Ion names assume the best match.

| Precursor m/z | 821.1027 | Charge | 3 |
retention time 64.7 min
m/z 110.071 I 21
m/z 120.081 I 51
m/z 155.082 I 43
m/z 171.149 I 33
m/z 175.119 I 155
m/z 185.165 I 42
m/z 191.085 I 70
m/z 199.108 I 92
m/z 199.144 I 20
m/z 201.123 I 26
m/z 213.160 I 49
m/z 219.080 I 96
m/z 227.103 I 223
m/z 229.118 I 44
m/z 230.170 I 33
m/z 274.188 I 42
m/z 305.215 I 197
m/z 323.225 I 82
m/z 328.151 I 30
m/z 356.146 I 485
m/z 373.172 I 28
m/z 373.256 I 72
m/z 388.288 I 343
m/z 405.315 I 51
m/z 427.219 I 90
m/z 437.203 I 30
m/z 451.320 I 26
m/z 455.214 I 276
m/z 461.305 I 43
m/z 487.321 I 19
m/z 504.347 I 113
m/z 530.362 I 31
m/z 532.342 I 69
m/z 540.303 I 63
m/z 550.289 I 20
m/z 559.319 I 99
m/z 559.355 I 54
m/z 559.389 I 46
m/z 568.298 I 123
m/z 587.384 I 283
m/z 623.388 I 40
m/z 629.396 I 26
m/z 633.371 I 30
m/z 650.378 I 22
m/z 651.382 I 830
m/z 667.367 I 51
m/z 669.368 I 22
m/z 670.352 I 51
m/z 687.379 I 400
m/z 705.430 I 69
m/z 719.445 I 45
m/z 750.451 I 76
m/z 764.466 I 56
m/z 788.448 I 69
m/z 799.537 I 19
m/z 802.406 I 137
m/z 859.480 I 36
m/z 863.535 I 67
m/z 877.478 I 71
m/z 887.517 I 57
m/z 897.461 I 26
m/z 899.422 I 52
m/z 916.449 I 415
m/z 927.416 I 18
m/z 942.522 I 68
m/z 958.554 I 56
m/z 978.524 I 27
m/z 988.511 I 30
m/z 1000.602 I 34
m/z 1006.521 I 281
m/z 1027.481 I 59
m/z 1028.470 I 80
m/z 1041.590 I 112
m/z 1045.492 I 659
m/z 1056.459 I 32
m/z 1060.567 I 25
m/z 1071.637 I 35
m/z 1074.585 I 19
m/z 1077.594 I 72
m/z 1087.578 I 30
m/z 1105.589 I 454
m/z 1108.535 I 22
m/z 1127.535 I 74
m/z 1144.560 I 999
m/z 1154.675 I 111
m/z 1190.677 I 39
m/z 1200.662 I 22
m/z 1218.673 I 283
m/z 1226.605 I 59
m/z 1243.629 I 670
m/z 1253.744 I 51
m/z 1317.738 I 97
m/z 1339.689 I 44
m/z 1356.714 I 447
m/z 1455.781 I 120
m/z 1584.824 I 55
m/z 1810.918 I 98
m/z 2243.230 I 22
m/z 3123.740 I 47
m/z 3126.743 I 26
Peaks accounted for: 175.119 y1, 274.188 y2, 373.256 y3, 559.319 y5, 687.379 y6, 802.406 y7, 916.449 y8, 1045.492 y9, 1144.560 y10, 1243.629 y11, 1356.714 y12, 1455.781 y13, 1584.824 y14, 1810.918 y16, 2243.230 y17, 219.080 b2, 651.382 b3, 877.478 b5, 1006.521 b6, 1105.589 b7, 1218.673 b8, 1317.738 b9, 669.368 y6-H2O, 670.352 y6-NH3, 899.422 y8-NH3, 1027.481 y9-H2O, 1028.470 y9-NH3, 1127.535 y10-NH3, 1226.605 y11-NH3, 1339.689 y12-NH3, 155.082 b2-CH4SO, 587.384 b3-CH4SO, 633.371 b3-H2O, 942.522 b6-CH4SO, 988.511 b6-H2O, 1041.590 b7-CH4SO, 1087.578 b7-H2O, 1154.675 b8-CH4SO, 1200.662 b8-H2O, 1253.744 b9-CH4SO, 191.085 a2, 623.388 a3, 978.524 a6, 1077.594 a7, 1190.677 a8, 171.149 internal-VV-CO, 185.165 internal-VL-CO, 199.108 internal-PE-CO, 199.144 internal-VV, 201.123 internal-EV-CO, 213.160 internal-VL, 227.103 internal-PE, 229.118 internal-EV, 356.146 internal-PEE, 455.214 internal-PEEV, 504.347 internal-AK(tmtpro), 530.362 internal-K(tmtpro)P, 568.298 internal-PEEVL, 667.367 internal-PEEVLV, 788.448 internal-K(tmtpro)PEE, 305.215 cleaved tag
Best candidate: M(ox)AK(tmtpro)PEEVLVVENDQGEVVR
Confidence in the match: high
Calculated mass: 2460.2855 Da | Bond coverage: 15 of 18 | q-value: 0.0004

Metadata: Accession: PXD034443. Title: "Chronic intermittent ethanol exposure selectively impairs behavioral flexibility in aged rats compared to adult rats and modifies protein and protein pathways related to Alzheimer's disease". Sample species: Rattus norvegicus. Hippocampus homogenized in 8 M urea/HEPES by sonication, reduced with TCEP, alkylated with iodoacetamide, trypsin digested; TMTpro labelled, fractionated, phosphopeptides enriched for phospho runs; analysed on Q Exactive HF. Experimental condition: material: hippocampus; time: young adult (8 weeks old at start); tmt mix: ethanol gavage and water gavage rats; fraction: 4. Digestion was done with trypsin. These spectra were measured on Q Exactive HF.